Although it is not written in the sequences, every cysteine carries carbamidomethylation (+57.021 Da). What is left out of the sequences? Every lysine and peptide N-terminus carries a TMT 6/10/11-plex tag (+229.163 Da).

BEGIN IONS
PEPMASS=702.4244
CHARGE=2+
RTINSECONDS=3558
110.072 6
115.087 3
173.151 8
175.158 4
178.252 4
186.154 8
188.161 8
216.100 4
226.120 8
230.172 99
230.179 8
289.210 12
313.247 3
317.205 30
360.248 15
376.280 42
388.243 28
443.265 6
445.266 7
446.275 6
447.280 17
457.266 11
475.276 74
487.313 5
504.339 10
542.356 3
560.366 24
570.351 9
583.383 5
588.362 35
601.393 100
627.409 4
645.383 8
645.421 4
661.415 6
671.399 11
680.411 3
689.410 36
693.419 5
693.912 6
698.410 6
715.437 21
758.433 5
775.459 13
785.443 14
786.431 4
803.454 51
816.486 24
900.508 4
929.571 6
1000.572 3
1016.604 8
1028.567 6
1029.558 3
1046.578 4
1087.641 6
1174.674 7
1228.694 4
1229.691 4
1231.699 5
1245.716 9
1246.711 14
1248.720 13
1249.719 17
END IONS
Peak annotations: 216.100 internal TN, 226.120 internal PQ, 230.172 whole tag, 289.210 a1, 317.205 b1, 360.248 a2, 376.280 y1, 388.243 b2, 447.280 a3, 457.266 b3-18, 475.276 b3, 487.313 y2-17, 504.339 y2, 560.366 a4, 570.351 b4-18, 583.383 y3-18, 588.362 b4, 601.393 y3, 661.415 a5, 671.399 b5-18, 689.410 b5, 693.419 p-18^2, 693.912 p-17^2, 698.410 y4-17, 715.437 y4, 775.459 a6, 785.443 b6-18, 786.431 b6-17, 803.454 b6, 816.486 y5, 900.508 b7, 929.571 y6, 1000.572 a8, 1016.604 y7, 1028.567 b8, 1087.641 y8
Candidate sequences:
* SASITNPQK (99%)
Modified residues: only the fixed ones
Monoisotopic mass: 1402.8186 Da
Bonds covered: 8 of 8
Organism: Desulfitobacterium hafniense
Neutral mass: 1402.834 Da

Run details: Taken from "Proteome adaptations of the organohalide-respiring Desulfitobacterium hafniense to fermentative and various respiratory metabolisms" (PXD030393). Sample source (organism): Desulfitobacterium hafniense DCB-2. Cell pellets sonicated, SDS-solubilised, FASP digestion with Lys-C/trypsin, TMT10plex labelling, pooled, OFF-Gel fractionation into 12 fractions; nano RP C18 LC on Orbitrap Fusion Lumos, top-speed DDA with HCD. Sample details: strain: DCB-2; material: cells; extract: OFF-Gel peptide fraction; fraction: 12. The protease here was trypsin. Note that the data were acquired on Orbitrap Fusion Lumos with HCD fragmentation.